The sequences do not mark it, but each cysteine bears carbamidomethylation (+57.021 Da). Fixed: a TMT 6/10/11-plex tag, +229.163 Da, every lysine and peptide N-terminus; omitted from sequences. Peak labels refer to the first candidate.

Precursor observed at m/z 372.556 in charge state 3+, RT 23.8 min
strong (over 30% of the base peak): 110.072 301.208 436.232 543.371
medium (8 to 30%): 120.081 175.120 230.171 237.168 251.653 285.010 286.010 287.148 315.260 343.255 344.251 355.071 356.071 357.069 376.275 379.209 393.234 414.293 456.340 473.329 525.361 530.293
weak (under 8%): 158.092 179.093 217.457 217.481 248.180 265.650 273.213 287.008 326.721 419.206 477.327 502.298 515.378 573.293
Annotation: [(175.120, "y1"), (379.209, "y3"), (436.232, "y4"), (573.293, "y5"), (287.148, "y5^2"), (343.255, "b1"), (456.340, "b2"), (543.371, "b3"), (158.092, "y1-17"), (419.206, "y4-17"), (525.361, "b3-18"), (315.260, "a1"), (515.378, "a3"), (110.072, "imm(H)"), (120.081, "imm(F)"), (230.171, "intact tag")]
Best hit: ILSHGGFR
Confidence: confident
Mods: only the fixed ones; Elemental formula: C48[13C]4H83N14[15N]O12; Bonds covered: 6 of 7; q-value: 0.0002; Precursor neutral mass: 1114.646 Da; Stretches of unproven order: G6-F7

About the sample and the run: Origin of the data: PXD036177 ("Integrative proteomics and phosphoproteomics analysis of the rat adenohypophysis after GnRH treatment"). Biological source: Rattus norvegicus. Recorded for this sample: material: adenohypophysis; multiplexed conditions: negative control and GnRH (gonadorelin) treated. The digest was prepared with trypsin. Peptides were fragmented with HCD and the spectra were recorded on Q Exactive HF.